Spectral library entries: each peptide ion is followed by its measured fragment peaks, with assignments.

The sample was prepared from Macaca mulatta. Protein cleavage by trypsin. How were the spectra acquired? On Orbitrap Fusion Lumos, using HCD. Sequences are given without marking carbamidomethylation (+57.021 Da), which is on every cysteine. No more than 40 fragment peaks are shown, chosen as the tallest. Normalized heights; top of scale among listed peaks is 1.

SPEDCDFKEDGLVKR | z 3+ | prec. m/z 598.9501
147.112:0.20, 157.097:0.41 a2, 159.112:0.13, 175.119:0.35 y1, 178.218:0.51, 185.092:0.30 b2, 227.103:0.16, 239.114:0.24, 275.210:0.13, 324.155:0.20
349.690:0.12, 452.251:0.53, 470.261:0.43, 472.777:0.16 y8(2+), 498.222:0.17, 501.306:0.38, 546.316:0.35 y9(2+), 569.941:1.00 y14(3+), 572.391:0.27 y5, 580.348:0.43
589.814:0.38, 590.315:0.41, 592.949:0.15 parent-18(3+), 593.276:0.14 parent-17(3+), 683.844:0.30 y11(2+), 687.415:0.25 y6, 697.365:0.47, 698.368:0.74, 741.358:0.52 y12(2+), 796.875:0.21 y13-18(2+)
797.374:0.23 y13-17(2+), 805.883:0.71 y13(2+), 816.462:0.44 y7, 817.455:0.22, 854.415:0.14 y14(2+), 854.912:0.17 y14(2+) iso1, 951.449:0.15, 958.532:0.14, 959.510:0.16, 1059.571:0.22
Estimated probability: 99%